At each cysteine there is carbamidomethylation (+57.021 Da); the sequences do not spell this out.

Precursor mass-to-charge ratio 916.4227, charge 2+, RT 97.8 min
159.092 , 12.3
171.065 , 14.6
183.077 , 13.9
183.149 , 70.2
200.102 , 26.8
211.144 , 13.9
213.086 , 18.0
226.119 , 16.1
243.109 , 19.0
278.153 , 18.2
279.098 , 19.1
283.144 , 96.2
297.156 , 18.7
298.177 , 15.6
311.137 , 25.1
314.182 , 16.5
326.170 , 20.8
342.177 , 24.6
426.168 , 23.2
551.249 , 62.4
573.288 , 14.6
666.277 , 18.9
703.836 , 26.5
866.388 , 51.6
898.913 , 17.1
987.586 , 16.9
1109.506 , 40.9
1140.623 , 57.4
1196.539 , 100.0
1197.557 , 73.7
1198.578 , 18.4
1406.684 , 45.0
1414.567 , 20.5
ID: FYDPLSGSVSLDGTDMK
P(correct): 0.99
Alternative assignments: none close
Elemental formula: C80H122N18O29S
Calculated monoisotopic mass: 1830.8346 Da
Share of listed intensity explained: 64%
Bond coverage: 8 of 16
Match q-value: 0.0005
Neutral mass: 1830.831 Da
Annotated peaks: internal PL-CO (183.149); internal PL (211.144); internal DP (213.086); y2 (278.153); internal YD (279.098); a2 (283.144); internal PLS (298.177); b2 (311.137); internal DPL (326.170); b3 (426.168); y5 (551.249); y6 (666.277); y14^2 (703.836); y8 (866.388); y11 (1109.506); y12 (1196.539); y14 (1406.684)

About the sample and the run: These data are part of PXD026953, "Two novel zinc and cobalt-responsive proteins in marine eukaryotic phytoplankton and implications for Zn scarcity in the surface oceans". The sample: organism: Thalassiosira pseudonana; strain: CCMP1335; material: whole cells; treatment: cobalt added (no zinc); time: log phase; medium: EDTA-buffered trace metal seawater medium. Protease: trypsin. For these measurements the instrument was Q Exactive.